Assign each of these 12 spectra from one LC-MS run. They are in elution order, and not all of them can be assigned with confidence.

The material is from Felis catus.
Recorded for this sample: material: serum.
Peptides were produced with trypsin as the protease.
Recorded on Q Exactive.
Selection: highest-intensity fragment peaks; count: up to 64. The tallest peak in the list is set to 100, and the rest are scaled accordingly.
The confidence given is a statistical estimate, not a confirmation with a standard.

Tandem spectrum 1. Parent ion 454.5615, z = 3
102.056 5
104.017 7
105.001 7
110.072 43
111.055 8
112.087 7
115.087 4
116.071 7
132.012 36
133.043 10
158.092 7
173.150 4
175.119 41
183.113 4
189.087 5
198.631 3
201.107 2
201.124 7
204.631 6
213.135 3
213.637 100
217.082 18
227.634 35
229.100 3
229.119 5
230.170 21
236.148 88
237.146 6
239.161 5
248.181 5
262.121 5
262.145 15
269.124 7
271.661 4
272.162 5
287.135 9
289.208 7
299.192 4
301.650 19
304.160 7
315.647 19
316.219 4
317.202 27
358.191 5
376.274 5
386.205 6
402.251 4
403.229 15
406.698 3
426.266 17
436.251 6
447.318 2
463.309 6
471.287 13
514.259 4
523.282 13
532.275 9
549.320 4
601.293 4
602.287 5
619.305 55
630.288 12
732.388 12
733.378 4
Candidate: [+229.1629]-SH[+15.9949]C[+57.0215]ISEVER (highly likely, 90%)
Fragment annotation: 175.119: y1, 304.160: y2, 403.229: y3, 532.275: y4, 619.305: y5, 732.388: y6, 317.202: b1, 630.288: b3, 315.647: b3++, 158.092: y1-NH3, 287.135: y2-NH3, 386.205: y3-NH3, 514.259: y4-H2O, 601.293: y5-H2O, 406.698: b5-H2O++, 289.208: a1, 602.287: a3, 102.056: immonium E, 110.072: immonium H, 112.087: immonium R-NH3, 133.043: immonium C(cam), 230.170: intact tag

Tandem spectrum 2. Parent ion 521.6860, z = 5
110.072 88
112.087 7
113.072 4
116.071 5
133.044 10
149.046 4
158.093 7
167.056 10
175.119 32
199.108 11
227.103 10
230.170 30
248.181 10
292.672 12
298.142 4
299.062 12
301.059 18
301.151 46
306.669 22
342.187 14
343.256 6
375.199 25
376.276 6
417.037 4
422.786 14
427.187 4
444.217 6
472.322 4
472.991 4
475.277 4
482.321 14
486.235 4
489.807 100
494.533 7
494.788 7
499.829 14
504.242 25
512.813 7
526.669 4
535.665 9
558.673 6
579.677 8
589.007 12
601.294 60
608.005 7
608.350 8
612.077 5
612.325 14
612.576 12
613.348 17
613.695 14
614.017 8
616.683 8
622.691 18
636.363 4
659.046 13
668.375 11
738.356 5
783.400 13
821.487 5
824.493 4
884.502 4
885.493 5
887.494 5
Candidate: [+229.1629]-SLGK[+229.1629]VGSK[+229.1629]C[+57.0215]C[+57.0215]THPEAER with an M+1 precursor (almost certain, 99%)
Fragment annotation: 175.119: y1, 375.199: y3, 504.242: y4, 601.294: y5, 301.151: y5++, 738.356: y6, 422.786: b4++, 472.322: b5++, 482.321: b8+++, 535.665: b9+++, 589.007: b10+++, 622.691: b11+++, 668.375: b12+++, 158.093: y1-NH3, 486.235: y4-H2O, 199.108: internal PE-CO, 227.103: internal PE, 298.142: internal PEA, 110.072: immonium H, 112.087: immonium R-NH3, 133.044: immonium C(cam), 230.170: intact tag

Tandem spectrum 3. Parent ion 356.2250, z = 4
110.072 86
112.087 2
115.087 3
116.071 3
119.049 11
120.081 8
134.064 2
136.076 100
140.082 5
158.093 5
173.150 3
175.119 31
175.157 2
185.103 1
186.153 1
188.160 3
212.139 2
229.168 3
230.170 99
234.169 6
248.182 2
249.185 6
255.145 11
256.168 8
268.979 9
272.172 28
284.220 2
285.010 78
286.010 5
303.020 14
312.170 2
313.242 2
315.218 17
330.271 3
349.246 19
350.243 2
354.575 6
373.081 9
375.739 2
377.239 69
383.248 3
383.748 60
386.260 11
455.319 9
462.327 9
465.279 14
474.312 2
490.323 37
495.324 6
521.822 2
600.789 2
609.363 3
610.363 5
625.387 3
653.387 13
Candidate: [+229.1629]-FLYHK[+229.1629]PR with an M+3 precursor (almost certain, 99%)
Fragment annotation: 175.119: y1, 272.172: y2, 315.218: y3++, 383.748: y4++, 256.168: y4+++, 465.279: y5++, 521.822: y6++, 377.239: b1, 490.323: b2, 653.387: b3, 158.093: y1-NH3, 255.145: y2-NH3, 349.246: a1, 462.327: a2, 625.387: a3, 455.319: internal K[+229.1629]P, 495.324: internal HK[+229.1629], 110.072: immonium H, 112.087: immonium R-NH3, 120.081: immonium F, 136.076: immonium Y, 230.170: intact tag

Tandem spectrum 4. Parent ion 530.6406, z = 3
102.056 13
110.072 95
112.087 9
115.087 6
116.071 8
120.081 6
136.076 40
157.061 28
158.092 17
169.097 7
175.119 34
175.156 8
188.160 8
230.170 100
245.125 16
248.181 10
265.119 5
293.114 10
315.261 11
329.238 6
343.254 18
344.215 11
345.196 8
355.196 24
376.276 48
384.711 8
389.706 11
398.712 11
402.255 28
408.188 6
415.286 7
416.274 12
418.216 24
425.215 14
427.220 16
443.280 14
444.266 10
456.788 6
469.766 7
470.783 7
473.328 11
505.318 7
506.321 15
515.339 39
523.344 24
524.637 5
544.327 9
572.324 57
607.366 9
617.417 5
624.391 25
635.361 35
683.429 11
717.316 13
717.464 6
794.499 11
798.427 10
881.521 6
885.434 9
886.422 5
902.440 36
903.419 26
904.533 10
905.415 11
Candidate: [+229.1629]-NVEHSGLTFK[+229.1629] (almost certain, 99%)
Fragment annotation: 376.276: y1, 523.344: y2, 624.391: y3, 794.499: y5, 881.521: y6, 344.215: b1, 443.280: b2, 572.324: b3, 355.196: b4++, 398.712: b5++, 427.220: b6++, 506.321: y2-NH3, 607.366: y3-NH3, 389.706: b5-H2O++, 418.216: b6-H2O++, 415.286: a2, 544.327: a3, 524.637: precursor-H2O+++, 102.056: immonium E, 110.072: immonium H, 120.081: immonium F, 230.170: intact tag

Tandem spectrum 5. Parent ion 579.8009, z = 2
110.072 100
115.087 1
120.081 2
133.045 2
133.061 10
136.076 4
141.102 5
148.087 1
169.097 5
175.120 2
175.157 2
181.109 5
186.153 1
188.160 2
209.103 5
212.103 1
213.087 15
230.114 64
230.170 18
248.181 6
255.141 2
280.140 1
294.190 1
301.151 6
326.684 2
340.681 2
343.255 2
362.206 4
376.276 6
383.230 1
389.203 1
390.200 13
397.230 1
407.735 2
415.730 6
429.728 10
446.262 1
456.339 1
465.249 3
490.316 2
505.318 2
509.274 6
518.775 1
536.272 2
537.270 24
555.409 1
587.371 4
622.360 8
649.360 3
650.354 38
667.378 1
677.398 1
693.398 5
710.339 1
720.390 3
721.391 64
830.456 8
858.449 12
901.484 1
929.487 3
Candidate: [+229.1629]-C[+57.0215]FLAHAPN (almost certain, 99%)
Fragment annotation: 133.061: y1, 230.114: y2, 301.151: y3, 390.200: b1, 537.270: b2, 650.354: b3, 721.391: b4, 858.449: b5, 429.728: b5++, 929.487: b6, 465.249: b6++, 212.103: y2-H2O, 213.087: y2-NH3, 362.206: a1, 509.274: a2, 622.360: a3, 693.398: a4, 830.456: a5, 141.102: internal AP-CO, 169.097: internal AP, 181.109: internal AH-CO, 209.103: internal AH, 280.140: internal AHA, 110.072: immonium H, 120.081: immonium F, 133.045: immonium C(cam), 230.170: intact tag

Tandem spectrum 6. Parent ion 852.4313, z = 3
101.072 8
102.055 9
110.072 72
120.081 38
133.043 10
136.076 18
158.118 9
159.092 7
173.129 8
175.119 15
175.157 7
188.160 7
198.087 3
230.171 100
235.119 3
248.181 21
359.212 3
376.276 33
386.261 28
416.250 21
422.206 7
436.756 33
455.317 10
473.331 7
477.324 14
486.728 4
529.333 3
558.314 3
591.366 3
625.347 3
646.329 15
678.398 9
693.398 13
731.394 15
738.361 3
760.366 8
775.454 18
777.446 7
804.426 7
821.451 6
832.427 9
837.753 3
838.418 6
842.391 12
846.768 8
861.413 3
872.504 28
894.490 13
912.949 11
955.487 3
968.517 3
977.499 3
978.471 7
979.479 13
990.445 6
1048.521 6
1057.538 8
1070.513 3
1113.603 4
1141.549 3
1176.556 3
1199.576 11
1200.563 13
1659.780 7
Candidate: no confident match

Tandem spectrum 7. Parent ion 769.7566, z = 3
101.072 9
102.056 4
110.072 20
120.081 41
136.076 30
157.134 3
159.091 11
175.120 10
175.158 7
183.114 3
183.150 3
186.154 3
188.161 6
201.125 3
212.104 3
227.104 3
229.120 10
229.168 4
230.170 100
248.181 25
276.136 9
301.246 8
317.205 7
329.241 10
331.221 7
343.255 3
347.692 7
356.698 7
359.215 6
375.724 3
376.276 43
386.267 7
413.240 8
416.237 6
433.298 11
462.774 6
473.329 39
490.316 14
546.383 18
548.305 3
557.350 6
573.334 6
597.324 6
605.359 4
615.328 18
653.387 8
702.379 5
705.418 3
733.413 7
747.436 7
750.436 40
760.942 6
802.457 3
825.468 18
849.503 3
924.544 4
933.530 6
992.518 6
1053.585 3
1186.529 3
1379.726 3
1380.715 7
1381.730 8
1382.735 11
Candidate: [+229.1629]-SPNSPIVEEFQVPYNK[+229.1629] with an M+1 precursor (almost certain, 99%)
Fragment annotation: 376.276: y1, 490.316: y2, 653.387: y3, 750.436: y4, 375.724: y4++, 849.503: y5, 1382.735: y9, 317.205: b1, 615.328: b4, 825.468: b6, 924.544: b7, 1053.585: b8, 733.413: y4-NH3, 597.324: b4-H2O, 386.267: a2, 101.072: immonium Q, 102.056: immonium E, 120.081: immonium F, 136.076: immonium Y, 230.170: intact tag

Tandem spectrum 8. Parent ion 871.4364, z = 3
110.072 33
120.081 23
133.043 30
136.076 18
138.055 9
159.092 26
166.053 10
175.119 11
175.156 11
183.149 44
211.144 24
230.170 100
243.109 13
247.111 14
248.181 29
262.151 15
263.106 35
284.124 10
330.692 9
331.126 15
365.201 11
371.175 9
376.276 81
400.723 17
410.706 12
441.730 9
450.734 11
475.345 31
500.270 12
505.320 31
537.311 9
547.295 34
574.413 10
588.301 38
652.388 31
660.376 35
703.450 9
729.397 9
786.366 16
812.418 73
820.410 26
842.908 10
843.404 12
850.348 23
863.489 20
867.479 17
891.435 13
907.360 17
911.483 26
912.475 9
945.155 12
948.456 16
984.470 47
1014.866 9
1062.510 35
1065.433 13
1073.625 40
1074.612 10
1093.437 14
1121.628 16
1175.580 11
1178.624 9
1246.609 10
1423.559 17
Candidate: [+229.1629]-EC[+57.0215]ESDGWTNDIPIC[+57.0215]EVVK[+229.1629] with an M+3 precursor (highly likely, 90%)
Fragment annotation: 376.276: y1, 475.345: y2, 574.413: y3, 703.450: y4, 863.489: y5, 1073.625: y7, 537.311: y7++, 850.348: b5, 907.360: b6, 1093.437: b7, 1423.559: b10, 331.126: internal TND, 371.175: internal PIC[+57.0215], 133.043: immonium C(cam), 159.092: immonium W, 230.170: intact tag

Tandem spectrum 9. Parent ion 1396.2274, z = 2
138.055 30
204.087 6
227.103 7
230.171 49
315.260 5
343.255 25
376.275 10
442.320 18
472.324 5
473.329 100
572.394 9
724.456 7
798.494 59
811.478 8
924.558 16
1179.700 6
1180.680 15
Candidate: [+229.1629]-LVGPQSITC[+57.0215]SESTTWDPEVPK[+229.1629] with an M+2 precursor (highly likely, 90%)
Fragment annotation: 376.275: y1, 473.329: y2, 572.394: y3, 798.494: y5, 343.255: b1, 442.320: b2, 724.456: b5, 811.478: b6, 924.558: b7, 315.260: a1, 227.103: internal PE, 230.171: intact tag

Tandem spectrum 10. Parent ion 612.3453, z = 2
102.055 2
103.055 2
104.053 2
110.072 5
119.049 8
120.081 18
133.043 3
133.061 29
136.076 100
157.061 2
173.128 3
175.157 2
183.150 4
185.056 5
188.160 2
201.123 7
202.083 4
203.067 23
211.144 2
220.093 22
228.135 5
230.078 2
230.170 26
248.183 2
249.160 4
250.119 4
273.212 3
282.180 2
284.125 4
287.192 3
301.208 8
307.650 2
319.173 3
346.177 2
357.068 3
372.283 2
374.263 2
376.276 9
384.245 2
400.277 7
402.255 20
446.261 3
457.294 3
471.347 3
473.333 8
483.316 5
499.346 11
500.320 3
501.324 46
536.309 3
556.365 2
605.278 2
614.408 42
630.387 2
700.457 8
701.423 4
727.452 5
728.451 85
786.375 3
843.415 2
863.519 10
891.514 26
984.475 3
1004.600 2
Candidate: [+229.1629]-ATVLNYLSN (almost certain, 99%)
Fragment annotation: 133.061: y1, 220.093: y2, 301.208: b1, 402.255: b2, 501.324: b3, 614.408: b4, 728.451: b5, 891.514: b6, 1004.600: b7, 202.083: y2-H2O, 203.067: y2-NH3, 384.245: b2-H2O, 483.316: b3-H2O, 273.212: a1, 374.263: a2, 473.333: a3, 700.457: a5, 863.519: a6, 173.128: internal TV-CO, 201.123: internal TV, 228.135: internal LN, 136.076: immonium Y, 230.170: intact tag

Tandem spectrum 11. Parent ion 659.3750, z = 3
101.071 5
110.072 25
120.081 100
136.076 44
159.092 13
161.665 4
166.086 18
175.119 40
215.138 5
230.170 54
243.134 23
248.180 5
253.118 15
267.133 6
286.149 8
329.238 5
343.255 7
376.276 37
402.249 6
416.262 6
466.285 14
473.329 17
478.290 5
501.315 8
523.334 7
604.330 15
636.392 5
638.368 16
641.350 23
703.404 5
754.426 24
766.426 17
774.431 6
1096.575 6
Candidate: [+229.1629]-FTYLINDIQHVINR with an M+1 precursor (almost certain, 99%)
Fragment annotation: 175.119: y1, 402.249: y3, 501.315: y4, 638.368: y5, 766.426: y6, 478.290: b2, 641.350: b3, 754.426: b4, 1096.575: b7, 101.071: immonium Q, 110.072: immonium H, 120.081: immonium F, 136.076: immonium Y, 230.170: intact tag

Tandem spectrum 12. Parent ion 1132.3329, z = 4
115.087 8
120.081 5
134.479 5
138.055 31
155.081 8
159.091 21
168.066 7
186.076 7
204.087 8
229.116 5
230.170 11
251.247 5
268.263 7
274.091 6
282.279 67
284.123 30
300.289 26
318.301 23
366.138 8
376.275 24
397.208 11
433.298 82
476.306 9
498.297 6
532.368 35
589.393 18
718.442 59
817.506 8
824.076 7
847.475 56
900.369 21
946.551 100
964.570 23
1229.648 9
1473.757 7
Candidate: [+229.1629]-FVIEEVPGELMQEDLATDDVMLLDTWDQVFVWVGK[+229.1629] with an M+1 precursor (highly likely, 85%) / anything else (less likely, 15%)
Fragment annotation: 376.275: y1, 433.298: y2, 532.368: y3, 817.506: y5, 964.570: y6, 476.306: b2, 589.393: b3, 718.442: b4, 847.475: b5, 946.551: b6, 1229.648: b9, 1473.757: b11, 155.081: internal PG, 229.116: internal EV, 284.123: internal PGE, 397.208: internal PGEL, 120.081: immonium F, 159.091: immonium W, 230.170: intact tag